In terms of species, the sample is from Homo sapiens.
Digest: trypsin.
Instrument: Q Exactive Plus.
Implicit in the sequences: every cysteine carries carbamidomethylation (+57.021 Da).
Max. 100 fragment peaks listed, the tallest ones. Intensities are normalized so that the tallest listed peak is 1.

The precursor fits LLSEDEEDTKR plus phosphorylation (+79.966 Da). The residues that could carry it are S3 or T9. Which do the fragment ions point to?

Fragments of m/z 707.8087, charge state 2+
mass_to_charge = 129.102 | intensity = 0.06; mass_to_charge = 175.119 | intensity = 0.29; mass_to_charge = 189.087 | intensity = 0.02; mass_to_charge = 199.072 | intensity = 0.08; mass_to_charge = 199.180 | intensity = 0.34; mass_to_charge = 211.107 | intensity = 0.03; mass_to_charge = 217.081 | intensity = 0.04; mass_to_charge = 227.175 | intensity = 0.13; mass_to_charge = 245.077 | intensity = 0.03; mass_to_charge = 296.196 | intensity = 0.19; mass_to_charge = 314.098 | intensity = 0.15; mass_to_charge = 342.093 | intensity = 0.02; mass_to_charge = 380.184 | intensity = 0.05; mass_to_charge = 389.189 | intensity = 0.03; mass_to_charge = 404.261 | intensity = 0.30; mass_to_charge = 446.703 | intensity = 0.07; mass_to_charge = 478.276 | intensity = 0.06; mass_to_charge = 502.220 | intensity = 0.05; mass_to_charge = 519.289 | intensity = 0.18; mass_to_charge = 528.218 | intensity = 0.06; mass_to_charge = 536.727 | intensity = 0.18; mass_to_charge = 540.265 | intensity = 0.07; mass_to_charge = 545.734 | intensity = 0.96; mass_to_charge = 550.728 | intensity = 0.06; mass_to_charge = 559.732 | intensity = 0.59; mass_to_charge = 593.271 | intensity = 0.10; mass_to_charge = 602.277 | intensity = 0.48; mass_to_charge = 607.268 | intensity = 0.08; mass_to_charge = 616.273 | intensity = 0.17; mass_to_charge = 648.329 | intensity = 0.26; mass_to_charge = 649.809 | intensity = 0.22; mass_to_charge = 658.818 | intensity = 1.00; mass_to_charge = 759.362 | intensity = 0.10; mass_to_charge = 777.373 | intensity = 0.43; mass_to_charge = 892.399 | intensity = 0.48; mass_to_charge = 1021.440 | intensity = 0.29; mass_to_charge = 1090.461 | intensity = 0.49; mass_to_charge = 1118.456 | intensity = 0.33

Checked against y3 at 404.261, y6 at 777.373 and y7 at 892.399: S3 fits, no fit for T9. The site is S3: LLS[+79.9663]EDEEDTKR.

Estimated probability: 99%
Fragment ions: y1 = 175.119 | int(DT-CO) = 189.087 | int(DT-H2O) = 199.072 | a2 = 199.180 | int(DT) = 217.081 | b2 = 227.175 | int(ED) = 245.077 | b3-H3PO4 = 296.196 | y6-H2O++ = 380.184 | y6++ = 389.189 | y3 = 404.261 | y7++ = 446.703 | y8-H2O++ = 502.220 | y4 = 519.289 | b5-H3PO4 = 540.265 | y9-H3PO4++ = 545.734 | y10-H3PO4++ = 602.277 | y5 = 648.329 | precursor-H3PO4++ = 658.818 | y6-H2O = 759.362 | y6 = 777.373 | y7 = 892.399 | y8 = 1021.440 | y9-H3PO4 = 1090.461